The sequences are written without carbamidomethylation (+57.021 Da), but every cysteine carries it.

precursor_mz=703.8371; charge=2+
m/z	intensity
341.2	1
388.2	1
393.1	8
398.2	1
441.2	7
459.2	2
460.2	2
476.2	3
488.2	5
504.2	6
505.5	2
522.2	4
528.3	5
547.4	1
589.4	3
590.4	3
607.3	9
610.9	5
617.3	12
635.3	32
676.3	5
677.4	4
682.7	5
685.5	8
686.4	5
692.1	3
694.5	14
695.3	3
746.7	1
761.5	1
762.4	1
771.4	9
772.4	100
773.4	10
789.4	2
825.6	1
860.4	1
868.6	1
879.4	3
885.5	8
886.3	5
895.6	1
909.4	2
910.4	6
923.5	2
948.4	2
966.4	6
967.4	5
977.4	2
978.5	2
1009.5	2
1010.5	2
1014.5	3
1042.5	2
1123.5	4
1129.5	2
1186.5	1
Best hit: YGGDEIPFSPYR[+6.0201]
Match probability: 0.99
Calculated mass: 1405.6610 Da
Error: -0.9 ppm
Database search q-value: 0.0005
Organism: Homo sapiens
Precursor neutral mass: 1405.660 Da
Fragment assignments:
ion	m/z
b4	393.1
y3	441.2
b5-H2O	504.2
b5	522.2
y4	528.3
a6	607.3
b6-H2O	617.3
b6	635.3
precursor-H2O++	694.5
y6	772.4
y6 13C	773.4
b8	879.4
y7	885.5
y7 13C	886.3
b9	966.4
y8	1014.5

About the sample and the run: Sample species: Homo sapiens. Experimental condition: strain: 293T; material: cell lysate; extract: streptavidin affinity purification. Proteins were digested with trypsin. Instrument | LTQ Orbitrap Velos. Fragment tolerance: 0.5 m/z.